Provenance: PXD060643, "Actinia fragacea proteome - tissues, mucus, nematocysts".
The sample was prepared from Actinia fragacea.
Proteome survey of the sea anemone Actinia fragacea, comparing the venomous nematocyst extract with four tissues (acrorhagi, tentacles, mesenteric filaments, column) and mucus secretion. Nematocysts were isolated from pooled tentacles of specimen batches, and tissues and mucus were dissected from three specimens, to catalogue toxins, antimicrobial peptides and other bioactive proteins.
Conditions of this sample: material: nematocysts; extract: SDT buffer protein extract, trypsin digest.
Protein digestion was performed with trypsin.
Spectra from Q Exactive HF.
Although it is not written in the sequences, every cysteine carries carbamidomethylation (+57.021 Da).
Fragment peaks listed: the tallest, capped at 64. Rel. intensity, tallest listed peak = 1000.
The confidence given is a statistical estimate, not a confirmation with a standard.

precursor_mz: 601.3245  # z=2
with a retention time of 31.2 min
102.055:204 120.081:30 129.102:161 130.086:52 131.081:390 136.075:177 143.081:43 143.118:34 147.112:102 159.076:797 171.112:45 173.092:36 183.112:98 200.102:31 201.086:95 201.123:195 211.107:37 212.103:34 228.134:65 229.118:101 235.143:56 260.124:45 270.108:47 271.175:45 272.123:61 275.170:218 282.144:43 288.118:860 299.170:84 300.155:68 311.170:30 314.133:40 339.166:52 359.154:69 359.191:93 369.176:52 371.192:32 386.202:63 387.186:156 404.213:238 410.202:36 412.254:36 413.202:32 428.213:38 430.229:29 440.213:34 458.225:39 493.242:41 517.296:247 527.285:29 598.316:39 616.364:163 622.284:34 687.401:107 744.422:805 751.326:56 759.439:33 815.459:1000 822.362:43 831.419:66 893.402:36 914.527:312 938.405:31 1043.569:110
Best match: SAEVAGAVIEGAK, almost certain, 99%
Precursor error: -0.5 ppm; Share of listed intensity explained: 85%; Source protein: DELTA-actitoxin-Afr1b (P0DUW8); Protein positions: 1-13; Order not shown by the fragments: S1-A2, G11-A12
Assigned peaks:
102.055: imm(E)
129.102: y1-H2O
130.086: y1-NH3
131.081: a2
143.118: internal-VA-CO
147.112: y1
159.076: b2
171.112: internal-VA
173.092: internal-AE-CO
200.102: internal-AGA
201.086: internal-AE
201.123: y2-NH3
211.107: internal-EV-H2O
228.134: internal-VAG
229.118: internal-EV
260.124: a3
270.108: b3-H2O
275.170: y3
282.144: internal-AEV-H2O
288.118: b3
299.170: internal-VAGA
300.155: internal-AEV
359.191: a4
369.176: b4-H2O
371.192: internal-AEVA
386.202: y4-H2O
387.186: b4
404.213: y4
430.229: a5
440.213: b5-H2O
458.225: b5
517.296: y5
616.364: y6
687.401: y7
744.422: y8
815.459: y9
914.527: y10
1043.569: y11